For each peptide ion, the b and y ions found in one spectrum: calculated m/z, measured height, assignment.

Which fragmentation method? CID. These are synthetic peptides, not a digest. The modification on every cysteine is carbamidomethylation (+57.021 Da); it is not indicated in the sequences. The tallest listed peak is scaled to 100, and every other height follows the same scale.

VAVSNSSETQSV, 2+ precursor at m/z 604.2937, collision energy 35
> 171.1128, 1 = b2
> 205.1183, 31 = y2
> 270.1812, 20 = b3
> 333.1768, 11 = y3
> 357.2133, 7 = b4
> 434.2245, 65 = y4
> 471.2562, 19 = b5
> 558.2882, 24 = b6
> 563.2672, 17 = y5
> 645.3203, 10 = b7
> 650.2991, 26 = y6
> 737.3312, 24 = y7
> 774.3629, 85 = b8
> 851.3741, 13 = y8
> 875.4105, 25 = b9
> 938.4061, 60 = y9
> 1003.4691, 100 = b10
> 1037.4746, 2 = y10
> 1090.5011, 16 = b11
> 1108.5117, 1 = y11

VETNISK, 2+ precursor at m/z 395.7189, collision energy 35
> 147.1128, 3 = y1
> 229.1183, 40 = b2
> 231.1396, 2 = y4++
> 234.1448, 3 = y2
> 330.1660, 2 = b3
> 346.1847, 2 = y6++
> 347.2289, 3 = y3
> 444.2089, 2 = b4
> 461.2718, 4 = y4
> 557.2930, 2 = b5
> 562.3195, 100 = y5
> 644.3250, 2 = b6
> 691.3621, 16 = y6

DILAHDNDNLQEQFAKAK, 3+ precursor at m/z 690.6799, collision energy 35
> 209.1446, 2 = y4++
> 218.1499, 3 = y2
> 229.1183, 12 = b2
> 282.6788, 1 = y5++
> 342.2024, 19 = b3
> 346.2449, 4 = y3
> 346.7081, 5 = y6++
> 411.2294, 2 = y7++
> 413.2395, 4 = b4
> 417.2820, 6 = y4
> 447.7012, 1 = b8++
> 475.2587, 6 = y8++
> 504.7227, 4 = b9++
> 531.8007, 7 = y9++
> 550.2984, 9 = b5
> 561.2647, 9 = b10++
> 564.3504, 12 = y5
> 588.8222, 26 = y10++
> 625.2940, 2 = b11++
> 646.3357, 5 = y11++
> 665.3253, 4 = b6
> 692.4090, 1 = y6
> 703.3572, 4 = y12++
> 753.8446, 3 = b13++
> 760.8706, 37 = y13++
> 779.3682, 1 = b7
> 821.4516, 39 = y7
> 827.3788, 6 = b14++
> 829.4001, 100 = y14++
> 862.8973, 2 = b15++
> 864.9186, 85 = y15++
> 894.3952, 18 = b8
> 921.4607, 51 = y16++
> 949.5101, 19 = y8
> 962.4634, 17 = b17++
> 1008.4381, 24 = b9
> 1062.5942, 3 = y9
> 1121.5222, 11 = b10
> 1176.6372, 3 = y10
> 1249.5808, 6 = b11
> 1378.6233, 3 = b12
> 1405.7070, 1 = y12
> 1506.6819, 1 = b13
> 1653.7504, 1 = b14
> 1724.7875, 2 = b15

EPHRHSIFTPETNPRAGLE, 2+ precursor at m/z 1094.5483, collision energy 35
> 364.1616, 1 = b3
> 389.2031, 1 = y4
> 520.2626, 1 = b4
> 542.2751, 1 = y10++
> 545.3042, 1 = y5
> 553.2805, 1 = b9++
> 642.3569, 4 = y6
> 657.3216, 1 = b5
> 744.3536, 1 = b6
> 756.3999, 1 = y7
> 766.3912, 1 = y14++
> 773.8735, 1 = b13++
> 822.3999, 1 = b14++
> 834.9207, 1 = y15++
> 857.4377, 11 = b7
> 857.4476, 11 = y8
> 900.4504, 2 = b15++
> 912.9712, 10 = y16++
> 935.9690, 1 = b16++
> 981.5007, 23 = y17++
> 986.4902, 2 = y9
> 1004.5061, 1 = b8
> 1021.0217, 16 = b18++
> 1030.0270, 100 = y18++
> 1083.5430, 2 = y10
> 1105.5537, 1 = b9
> 1184.5906, 2 = y11
> 1202.6066, 1 = b10
> 1331.6492, 8 = b11
> 1331.6591, 8 = y12
> 1432.6968, 1 = b12
> 1444.7430, 1 = y13
> 1531.7751, 3 = y14
> 1546.7397, 2 = b13
> 1643.7925, 1 = b14
> 1668.8340, 7 = y15
> 1824.9352, 1 = y16
> 1927.9521, 1 = b17

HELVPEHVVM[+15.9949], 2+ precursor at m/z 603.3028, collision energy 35
> 166.0532, 1 = y1
> 265.1216, 28 = y2
> 267.1088, 33 = b2
> 288.6606, 1 = b5++
> 315.6494, 1 = y5++
> 353.1819, 1 = b6++
> 364.1758, 10 = y6++
> 364.1901, 10 = y3
> 380.1928, 21 = b3
> 413.7100, 1 = y7++
> 421.7114, 83 = b7++
> 470.2520, 1 = y8++
> 471.2456, 90 = b8++
> 479.2613, 75 = b4
> 501.2490, 12 = y4
> 520.7798, 94 = b9++
> 534.7733, 2 = y9++
> 576.3140, 5 = b5
> 630.2916, 2 = y5
> 705.3566, 13 = b6
> 727.3444, 100 = y6
> 826.4128, 25 = y7
> 842.4155, 18 = b7
> 939.4968, 45 = y8
> 941.4839, 41 = b8
> 1040.5524, 13 = b9
> 1068.5394, 15 = y9

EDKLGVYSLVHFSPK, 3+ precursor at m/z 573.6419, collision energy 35
> 166.1024, 1 = y3++
> 187.0895, 3 = b3++
> 244.1656, 55 = y2
> 245.0768, 7 = b2
> 272.1423, 2 = b5++
> 308.1661, 45 = y5++
> 331.1976, 29 = y3
> 357.7003, 29 = y6++
> 373.1718, 6 = b3
> 403.2082, 1 = b7++
> 414.2423, 15 = y7++
> 457.7584, 43 = y8++
> 478.2660, 45 = y4
> 486.2558, 20 = b4
> 539.2900, 48 = y9++
> 552.8004, 6 = b10++
> 588.8242, 14 = y10++
> 615.3250, 94 = y5
> 617.3350, 100 = y11++
> 621.3299, 12 = b11++
> 642.3457, 5 = b6
> 673.8770, 84 = y12++
> 694.8641, 7 = b12++
> 714.3933, 59 = y6
> 737.9245, 33 = y13++
> 738.3801, 33 = b13++
> 795.4379, 6 = y14++
> 805.4091, 4 = b7
> 827.4774, 12 = y7
> 892.4411, 5 = b8
> 914.5094, 15 = y8
> 1005.5251, 4 = b9
> 1077.5728, 2 = y9
> 1104.5935, 5 = b10

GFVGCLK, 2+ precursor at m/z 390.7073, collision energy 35
> 147.1128, 5 = y1
> 205.0972, 47 = b2
> 239.1281, 1 = y4++
> 260.1969, 3 = y2
> 288.6623, 15 = y5++
> 304.1656, 32 = b3
> 361.1870, 3 = b4
> 362.1965, 9 = y6++
> 420.2275, 3 = y3
> 477.2490, 79 = y4
> 521.2177, 1 = b5
> 576.3174, 100 = y5
> 634.3018, 4 = b6
> 723.3858, 1 = y6

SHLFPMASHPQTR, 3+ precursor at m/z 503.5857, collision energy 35
> 175.1190, 2 = y1
> 225.0982, 31 = b2
> 243.1290, 1 = b4++
> 251.1426, 2 = y4++
> 276.1666, 2 = y2
> 319.6721, 2 = y5++
> 338.1823, 21 = b3
> 357.1756, 1 = b6++
> 363.1881, 2 = y6++
> 392.6942, 1 = b7++
> 398.7067, 3 = y7++
> 404.2252, 2 = y3
> 436.2102, 1 = b8++
> 464.2269, 4 = y8++
> 485.2507, 12 = b4
> 501.2780, 1 = y4
> 504.7396, 1 = b9++
> 512.7533, 47 = y9++
> 582.3035, 1 = b5
> 586.2875, 72 = y10++
> 617.2953, 1 = b11++
> 638.3369, 4 = y5
> 642.8295, 100 = y11++
> 667.8192, 1 = b12++
> 711.3589, 1 = y12++
> 713.3439, 2 = b6
> 725.3689, 4 = y6
> 784.3810, 4 = b7
> 796.4060, 4 = y7
> 871.4131, 3 = b8
> 927.4465, 1 = y8
> 1008.4720, 1 = b9
> 1024.4993, 3 = y9
> 1171.5677, 1 = y10

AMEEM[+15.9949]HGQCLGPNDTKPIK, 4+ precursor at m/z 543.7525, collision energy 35
> 179.1284, 1 = y3++
> 196.1356, 1 = y5+++
> 203.0849, 54 = b2
> 234.4779, 4 = y6+++
> 260.1969, 2 = y2
> 272.4922, 5 = y7+++
> 293.6998, 34 = y5++
> 332.1275, 10 = b3
> 351.2133, 4 = y6++
> 357.2496, 19 = y3
> 373.1358, 6 = b6++
> 401.6465, 9 = b7++
> 408.2347, 5 = y7++
> 414.8885, 19 = y11+++
> 461.1701, 11 = b4
> 465.6758, 34 = b8++
> 476.5819, 6 = y13+++
> 485.2718, 62 = y9++
> 485.3446, 62 = y4
> 522.2682, 57 = y14+++
> 586.3923, 11 = y5
> 602.2332, 17 = b10++
> 605.9202, 2 = b16+++
> 621.8292, 64 = y11++
> 638.2711, 9 = b17+++
> 675.9658, 20 = b18+++
> 679.2703, 3 = b12++
> 685.8585, 6 = y12++
> 700.9885, 100 = y18+++
> 701.4192, 100 = y6
> 714.3692, 6 = y13++
> 736.2918, 6 = b13++
> 745.2643, 7 = b6
> 782.8987, 4 = y14++
> 793.8052, 20 = b14++
> 802.2858, 4 = b7
> 815.4622, 2 = y7
> 908.3766, 1 = b16++
> 912.5149, 20 = y8
> 930.3444, 4 = b8
> 956.9030, 1 = b17++
> 969.5364, 9 = y9
> 1013.4450, 1 = b18++
> 1082.6205, 1 = y10
> 1090.3751, 1 = b9
> 1203.4591, 3 = b10
> 1242.6511, 1 = y11